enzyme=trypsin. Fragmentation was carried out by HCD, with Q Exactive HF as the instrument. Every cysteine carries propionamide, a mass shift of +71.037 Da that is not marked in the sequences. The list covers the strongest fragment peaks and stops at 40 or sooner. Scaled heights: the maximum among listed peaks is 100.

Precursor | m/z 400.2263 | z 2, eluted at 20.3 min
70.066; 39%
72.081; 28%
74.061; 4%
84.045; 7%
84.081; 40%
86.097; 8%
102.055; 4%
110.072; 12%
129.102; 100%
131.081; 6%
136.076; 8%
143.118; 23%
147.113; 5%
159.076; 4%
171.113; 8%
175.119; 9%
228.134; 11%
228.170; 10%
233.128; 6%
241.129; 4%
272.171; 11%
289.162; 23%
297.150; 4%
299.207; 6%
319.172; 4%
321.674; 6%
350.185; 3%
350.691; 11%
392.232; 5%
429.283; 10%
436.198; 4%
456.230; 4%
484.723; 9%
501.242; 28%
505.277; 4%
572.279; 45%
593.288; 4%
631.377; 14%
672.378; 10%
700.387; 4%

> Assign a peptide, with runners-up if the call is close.
VKAPDNR
Chance of being right: 0.98

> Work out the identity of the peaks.
70.066  imm(P)
72.081  imm(V)
84.081  imm(K-NH3)
175.119  y(1)
228.170  b(2)
289.162  y(2)
299.207  b(3)
350.691  y(6) 2+
501.242  y(4)
572.279  y(5)

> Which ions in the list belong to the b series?
b2 and b3.

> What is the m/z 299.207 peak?
The ion b(3) accounts for m/z 299.207: the first 3 residues (VKA), charge 1+.

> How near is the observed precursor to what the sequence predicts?
That is an error of +4.1 ppm, since the calculated m/z is 400.2247.

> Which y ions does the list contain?
y1, y2, y4, y5 and y6.